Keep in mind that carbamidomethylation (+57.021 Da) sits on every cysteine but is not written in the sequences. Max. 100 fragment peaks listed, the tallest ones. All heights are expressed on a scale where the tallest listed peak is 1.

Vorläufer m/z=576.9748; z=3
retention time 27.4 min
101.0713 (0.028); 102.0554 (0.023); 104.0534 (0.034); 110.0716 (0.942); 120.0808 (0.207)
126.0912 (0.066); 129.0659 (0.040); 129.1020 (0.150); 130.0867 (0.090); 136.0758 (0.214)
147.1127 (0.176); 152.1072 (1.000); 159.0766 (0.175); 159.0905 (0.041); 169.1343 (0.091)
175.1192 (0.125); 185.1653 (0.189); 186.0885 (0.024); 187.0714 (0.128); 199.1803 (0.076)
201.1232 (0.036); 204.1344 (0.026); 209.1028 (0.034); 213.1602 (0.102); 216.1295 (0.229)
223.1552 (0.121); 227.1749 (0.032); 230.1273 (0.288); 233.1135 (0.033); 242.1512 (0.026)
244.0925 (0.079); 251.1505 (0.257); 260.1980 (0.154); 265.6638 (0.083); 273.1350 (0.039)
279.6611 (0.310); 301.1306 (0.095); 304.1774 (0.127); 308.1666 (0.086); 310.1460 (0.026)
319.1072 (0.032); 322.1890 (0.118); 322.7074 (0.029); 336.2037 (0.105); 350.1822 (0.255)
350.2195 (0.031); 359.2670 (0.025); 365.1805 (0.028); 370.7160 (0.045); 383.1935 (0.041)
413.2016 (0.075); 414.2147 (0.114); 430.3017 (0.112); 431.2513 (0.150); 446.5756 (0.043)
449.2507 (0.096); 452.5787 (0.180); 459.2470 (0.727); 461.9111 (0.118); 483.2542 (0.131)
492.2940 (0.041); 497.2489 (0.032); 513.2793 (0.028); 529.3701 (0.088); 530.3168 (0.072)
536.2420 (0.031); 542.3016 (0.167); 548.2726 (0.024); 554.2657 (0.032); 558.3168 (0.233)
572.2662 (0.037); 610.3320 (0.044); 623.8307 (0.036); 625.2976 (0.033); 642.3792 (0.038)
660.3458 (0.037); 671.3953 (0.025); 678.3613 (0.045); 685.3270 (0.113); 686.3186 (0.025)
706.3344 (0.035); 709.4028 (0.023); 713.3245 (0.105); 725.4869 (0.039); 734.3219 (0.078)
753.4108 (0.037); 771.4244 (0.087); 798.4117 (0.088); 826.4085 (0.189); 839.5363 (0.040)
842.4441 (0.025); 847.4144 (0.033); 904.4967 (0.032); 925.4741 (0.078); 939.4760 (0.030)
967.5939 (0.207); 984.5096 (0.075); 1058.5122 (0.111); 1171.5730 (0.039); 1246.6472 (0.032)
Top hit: HLAHVLSEK(cr)YHLVD (very strong, 99%)
Mods: crotonylation on K9; Bonds covered: 9 of 13; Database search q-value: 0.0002; Protein match: Protein YciN (yciN, P0AB63); Taxon: Escherichia coli; Neutral mass: 1727.903 Da; Residues whose order the peaks leave open: H1-L2, S7-E8, H11-L12, V13-D14
Labelled peaks: Imm-E = 102.0554, Imm-H = 110.0716, Imm-Y = 136.0758, a2 = 223.1552, b4²⁺ = 230.1273, y2 = 233.1135, b2 = 251.1505, b5²⁺ = 279.6611, b3-H2O = 304.1774, b3 = 322.1890, b6²⁺ = 336.2037, HVL internal = 350.2195, b7-H2O²⁺ = 370.7160, SEK(cr) internal = 413.2016, YHL internal = 414.2147, a4 = 431.2513, b4 = 459.2470, y4 = 483.2542, K(cr)YH internal = 497.2489, YHLV internal = 513.2793, a5 = 530.3168, b9²⁺ = 542.3016, b5 = 558.3168, K(cr)YHL internal = 610.3320, b10²⁺ = 623.8307, b6 = 671.3953, y6 = 842.4441, y8 = 1058.5122, b10 = 1246.6472

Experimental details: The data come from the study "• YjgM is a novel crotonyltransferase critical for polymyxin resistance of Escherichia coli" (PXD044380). The specimen is from Escherichia coli. Recorded for this sample: material: whole-cell protein; genotype: wild type; extract: crotonyl-lysine peptide enrichment. Enzymatic digestion was performed using trypsin. Acquired on Q Exactive with HCD.